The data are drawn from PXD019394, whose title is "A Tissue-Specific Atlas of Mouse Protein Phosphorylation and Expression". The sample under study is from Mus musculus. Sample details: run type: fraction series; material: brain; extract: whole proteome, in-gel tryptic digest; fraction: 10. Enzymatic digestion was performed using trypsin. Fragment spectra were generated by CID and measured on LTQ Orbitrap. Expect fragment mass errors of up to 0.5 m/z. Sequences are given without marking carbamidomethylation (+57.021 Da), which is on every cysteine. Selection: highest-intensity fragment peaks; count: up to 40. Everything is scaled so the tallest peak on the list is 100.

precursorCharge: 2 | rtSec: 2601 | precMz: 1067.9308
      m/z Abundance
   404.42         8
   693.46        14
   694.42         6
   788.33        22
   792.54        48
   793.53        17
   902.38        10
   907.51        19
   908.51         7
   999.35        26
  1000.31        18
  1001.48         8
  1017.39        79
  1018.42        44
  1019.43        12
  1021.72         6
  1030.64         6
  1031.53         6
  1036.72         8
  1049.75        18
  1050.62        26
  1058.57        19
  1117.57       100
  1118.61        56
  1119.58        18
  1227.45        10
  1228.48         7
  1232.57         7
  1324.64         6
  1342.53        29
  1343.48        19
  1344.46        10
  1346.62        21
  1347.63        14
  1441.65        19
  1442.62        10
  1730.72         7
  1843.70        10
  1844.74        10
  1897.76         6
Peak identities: y4 (404.42) | y6 +CE (693.46) | y7 +V (792.54) | y8 +D (907.51) | y10 +PI (1117.57) | y11 +D (1232.57) | y12 +N (1346.62) | b7 (788.33) | b8 +N (902.38) | b9 +D (1017.39) | b11 +PI (1227.45) | b12 +D (1342.53) | b13 +V (1441.65) | b15 +CE (1730.72) | b16 +I (1843.70) | b9-18 (999.35) | b12-18 (1324.64) | parent-18^2 (1058.57) | y6 isotope (694.42) | y7 isotope (793.53) | y8 isotope (908.51) | b9-18 isotope (1000.31) | b9 isotope (1018.42) | y10 isotope (1118.61) | b11 isotope (1228.48) | b12 isotope (1343.48) | y12 isotope (1347.63) | b13 isotope (1442.62) | b16 isotope (1844.74)
Best candidate: HTGCCGDNDPIDVCEIGSK selected as M+1
Conf.: 75%
Other possibilities: HTGCCGDN[Deamidated]DPIDVCEIGSK 10%
Either deamidation, or the instrument picked a heavier isotope.
Measured neutral mass: 2133.847 Da (M+1 peak)